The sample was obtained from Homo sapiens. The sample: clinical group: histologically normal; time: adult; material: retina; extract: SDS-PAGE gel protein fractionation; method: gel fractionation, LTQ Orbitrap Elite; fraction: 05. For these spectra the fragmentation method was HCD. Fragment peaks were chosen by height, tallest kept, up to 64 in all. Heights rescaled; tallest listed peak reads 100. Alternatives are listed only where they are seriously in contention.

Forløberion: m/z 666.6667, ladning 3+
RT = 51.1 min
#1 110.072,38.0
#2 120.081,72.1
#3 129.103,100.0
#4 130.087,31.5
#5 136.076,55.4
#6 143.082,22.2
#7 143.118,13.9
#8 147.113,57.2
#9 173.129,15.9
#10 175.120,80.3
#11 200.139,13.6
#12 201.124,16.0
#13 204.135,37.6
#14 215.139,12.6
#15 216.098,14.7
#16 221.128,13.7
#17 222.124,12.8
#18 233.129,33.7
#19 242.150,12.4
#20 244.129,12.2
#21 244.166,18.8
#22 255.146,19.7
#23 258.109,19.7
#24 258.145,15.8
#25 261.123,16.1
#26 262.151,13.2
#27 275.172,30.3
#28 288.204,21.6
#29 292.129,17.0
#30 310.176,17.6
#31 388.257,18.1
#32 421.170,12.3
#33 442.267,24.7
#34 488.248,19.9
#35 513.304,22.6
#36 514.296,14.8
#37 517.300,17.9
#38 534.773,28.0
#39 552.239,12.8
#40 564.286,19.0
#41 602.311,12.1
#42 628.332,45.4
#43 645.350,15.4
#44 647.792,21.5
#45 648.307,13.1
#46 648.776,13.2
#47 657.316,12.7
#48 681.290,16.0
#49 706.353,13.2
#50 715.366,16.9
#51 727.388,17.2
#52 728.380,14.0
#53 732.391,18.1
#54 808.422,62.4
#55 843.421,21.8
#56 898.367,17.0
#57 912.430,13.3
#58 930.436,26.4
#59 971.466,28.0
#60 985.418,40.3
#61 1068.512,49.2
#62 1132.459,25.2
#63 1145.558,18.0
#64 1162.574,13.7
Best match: KAELADSQSPYYQELAGK
Estimated confidence: confident, 99%
Modifications: none | Chemical formula: C88H136N22O31 | Error: +2.0 ppm | Intensity explained: 40% | Bonds covered: 13 of 17 | Organism: Homo sapiens | Observed mass: 1996.978 Da | Residues whose order the peaks leave open: K1-A2, E3-L4, P10-Y11, Y12-Q13
Identified fragments:
129.103,y1-H2O
808.422,y7
147.113,y1
136.076,imm. Y
628.332,b6
204.135,y2
130.087,y1-NH3
275.172,y3
534.773,y9 2+
442.267,b4
513.304,b5
843.421,b8
388.257,y4
517.300,y5
715.366,b7
681.290,internal PYYQE
258.145,y3-NH3
200.139,b2
242.150,internal LAG
421.170,internal YQE